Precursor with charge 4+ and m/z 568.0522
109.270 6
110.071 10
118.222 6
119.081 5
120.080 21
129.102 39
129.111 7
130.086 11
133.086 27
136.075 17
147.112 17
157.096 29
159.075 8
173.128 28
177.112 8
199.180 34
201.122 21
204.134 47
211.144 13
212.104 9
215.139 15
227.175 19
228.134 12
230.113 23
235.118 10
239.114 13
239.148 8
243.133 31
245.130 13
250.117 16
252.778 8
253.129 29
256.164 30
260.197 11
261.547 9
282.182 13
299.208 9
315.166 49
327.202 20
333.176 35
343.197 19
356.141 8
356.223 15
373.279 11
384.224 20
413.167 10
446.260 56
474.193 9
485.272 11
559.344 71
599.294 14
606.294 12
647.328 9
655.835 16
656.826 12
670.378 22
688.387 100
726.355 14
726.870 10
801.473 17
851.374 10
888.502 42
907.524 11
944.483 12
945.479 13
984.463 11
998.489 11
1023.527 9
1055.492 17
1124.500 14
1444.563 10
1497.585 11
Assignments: 147.112 y1, 204.134 y2, 333.176 y3, 446.260 y4, 559.344 y5, 688.387 y6, 801.473 y7, 888.502 y8, 157.096 b2, 256.164 b3, 327.202 b4, 384.224 b5, 655.835 b15²⁺, 130.086 y1-NH3, 315.166 y3-H2O, 670.378 y6-H2O, 129.102 a2, 299.208 a4, 159.075 int TG, 173.128 int IS-CO, 199.180 int LL-CO, 201.122 int IS, 215.139 int LE-CO, 227.175 int LL, 228.134 int GVA, 243.133 int LE, 356.141 int MSH, 110.071 immonium H
Candidate peptides:
- VGVAGVMSHISTGGGASLELLEGK: 99%
Mods: none; Formula: C97H165N27O33S; Intensity explained: 60%; Cleavages seen: 13 of 23

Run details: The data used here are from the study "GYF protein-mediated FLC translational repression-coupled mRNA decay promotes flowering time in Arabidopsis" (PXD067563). The sample originates from Arabidopsis thaliana. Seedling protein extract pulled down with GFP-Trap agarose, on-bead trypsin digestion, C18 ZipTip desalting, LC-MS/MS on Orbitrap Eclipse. Experimental condition: material: seedlings; time: 1 week old; genotype: wild type; treatment: GFP-Trap pull-down; extract: GFP-Trap immunoprecipitate, on-bead digest. The digest was prepared with trypsin. MS/MS on Orbitrap Eclipse, fragmentation by HCD.